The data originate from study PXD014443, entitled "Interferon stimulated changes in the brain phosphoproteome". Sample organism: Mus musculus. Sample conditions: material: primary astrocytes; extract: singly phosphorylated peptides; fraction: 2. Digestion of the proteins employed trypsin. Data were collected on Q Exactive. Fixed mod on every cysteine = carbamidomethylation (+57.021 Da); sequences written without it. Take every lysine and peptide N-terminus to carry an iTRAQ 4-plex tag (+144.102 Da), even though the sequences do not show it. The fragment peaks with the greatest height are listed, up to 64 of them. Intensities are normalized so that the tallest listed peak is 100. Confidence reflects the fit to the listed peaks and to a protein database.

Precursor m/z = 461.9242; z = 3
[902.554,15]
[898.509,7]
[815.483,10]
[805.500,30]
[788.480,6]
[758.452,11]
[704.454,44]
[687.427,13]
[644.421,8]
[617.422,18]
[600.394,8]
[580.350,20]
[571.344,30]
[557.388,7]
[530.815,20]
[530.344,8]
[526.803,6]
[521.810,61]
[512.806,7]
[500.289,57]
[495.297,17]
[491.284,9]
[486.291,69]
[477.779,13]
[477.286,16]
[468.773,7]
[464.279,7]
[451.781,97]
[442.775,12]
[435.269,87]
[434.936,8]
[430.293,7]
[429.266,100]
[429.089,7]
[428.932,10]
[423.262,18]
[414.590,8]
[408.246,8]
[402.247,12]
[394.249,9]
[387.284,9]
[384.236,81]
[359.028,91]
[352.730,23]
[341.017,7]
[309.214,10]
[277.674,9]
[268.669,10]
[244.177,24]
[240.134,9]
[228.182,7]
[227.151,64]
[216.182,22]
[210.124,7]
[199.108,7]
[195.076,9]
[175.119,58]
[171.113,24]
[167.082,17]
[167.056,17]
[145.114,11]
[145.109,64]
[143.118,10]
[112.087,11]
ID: VAS[Phospho]PTSGLKR
P(correct): 0.99
Modified residues: phosphorylation on S3
Theoretical neutral mass: 1382.7527 Da
Intensity explained: 55%
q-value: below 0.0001
Organism: Mus musculus
Neutral mass: 1382.751 Da
Fragment annotation:
429.27  prec-H3PO4+++
451.78  y7++
384.24  b3-H3PO4
486.29  y8-H3PO4++
145.11  tag ion
521.81  y9-H3PO4++
175.12  y1
704.45  y5
805.50  y6
244.18  b1
171.11  internal GL
352.73  y5++
216.18  a1
617.42  y4
902.55  y7
687.43  y5-NH3
442.78  y7-H2O++
112.09  imm(R-NH3)
309.21  y4++
143.12  internal GL-CO
394.25  y6-H2O++
600.39  y4-NH3
530.34  internal SGLK
199.11  internal PT
430.29  y2-NH3
788.48  y6-NH3